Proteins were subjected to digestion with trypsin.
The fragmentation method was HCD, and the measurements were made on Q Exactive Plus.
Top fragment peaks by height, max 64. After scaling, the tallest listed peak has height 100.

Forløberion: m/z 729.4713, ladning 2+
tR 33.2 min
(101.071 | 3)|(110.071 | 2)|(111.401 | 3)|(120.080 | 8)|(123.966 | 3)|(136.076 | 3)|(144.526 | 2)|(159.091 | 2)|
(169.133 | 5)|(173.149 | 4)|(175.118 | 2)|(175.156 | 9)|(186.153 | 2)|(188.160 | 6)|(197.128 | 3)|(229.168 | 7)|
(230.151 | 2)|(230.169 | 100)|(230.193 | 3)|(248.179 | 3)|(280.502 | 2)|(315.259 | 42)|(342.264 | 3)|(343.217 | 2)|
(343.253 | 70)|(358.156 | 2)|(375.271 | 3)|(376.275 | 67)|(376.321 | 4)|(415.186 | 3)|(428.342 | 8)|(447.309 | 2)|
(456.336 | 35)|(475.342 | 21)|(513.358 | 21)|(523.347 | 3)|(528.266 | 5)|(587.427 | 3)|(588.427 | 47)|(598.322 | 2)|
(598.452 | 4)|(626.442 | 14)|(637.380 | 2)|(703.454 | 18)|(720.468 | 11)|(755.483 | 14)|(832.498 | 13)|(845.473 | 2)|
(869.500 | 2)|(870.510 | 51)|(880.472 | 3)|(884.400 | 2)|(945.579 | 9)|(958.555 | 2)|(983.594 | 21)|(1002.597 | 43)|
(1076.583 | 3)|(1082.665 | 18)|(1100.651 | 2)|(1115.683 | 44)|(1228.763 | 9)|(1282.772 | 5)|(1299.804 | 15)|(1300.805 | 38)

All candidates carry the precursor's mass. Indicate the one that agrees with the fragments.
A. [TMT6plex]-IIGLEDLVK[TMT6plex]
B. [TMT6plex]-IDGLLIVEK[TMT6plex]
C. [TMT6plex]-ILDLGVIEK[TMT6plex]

Candidate A, [TMT6plex]-IIGLEDLVK[TMT6plex].

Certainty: 99%
Labelled peaks: {"whole tag": 230.169, "a1": 315.259, "b1": 343.253, "y1": 376.275, "a2": 428.342, "b2": 456.336, "y2": 475.342, "b3": 513.358, "y3": 588.427, "b4": 626.442, "y4": 703.454, "p-18^2": 720.468, "b5": 755.483, "y5": 832.498, "b6": 870.510, "y6": 945.579, "b7": 983.594, "y7": 1002.597, "b8": 1082.665, "y8": 1115.683}